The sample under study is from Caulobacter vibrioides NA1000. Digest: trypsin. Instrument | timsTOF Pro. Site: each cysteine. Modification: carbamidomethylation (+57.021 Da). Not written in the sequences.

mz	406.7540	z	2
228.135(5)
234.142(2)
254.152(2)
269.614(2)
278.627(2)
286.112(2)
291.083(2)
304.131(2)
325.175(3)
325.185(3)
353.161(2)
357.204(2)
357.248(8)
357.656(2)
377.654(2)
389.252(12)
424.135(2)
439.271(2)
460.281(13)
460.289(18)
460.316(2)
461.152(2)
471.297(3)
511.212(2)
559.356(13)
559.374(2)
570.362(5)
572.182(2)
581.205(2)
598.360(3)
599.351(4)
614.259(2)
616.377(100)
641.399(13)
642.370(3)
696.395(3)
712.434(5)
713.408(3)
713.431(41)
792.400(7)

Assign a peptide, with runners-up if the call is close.
#1 VPGVAITR (99%)

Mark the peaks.
389.252	y3
460.289	y4
559.356	y5
616.377	y6
713.431	y7
254.152	b3
598.360	y6-18
599.351	y6-17
228.135	int(GVA)
325.185	int(PGVA)

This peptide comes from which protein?
TonB-dependent receptor (CCNA_01189, A0A0H3C7B9), residues 185 to 192.

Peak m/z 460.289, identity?
The signal at m/z 460.289 is annotated y4: the last 4 residues (AITR), charge 1+.

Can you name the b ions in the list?
b3.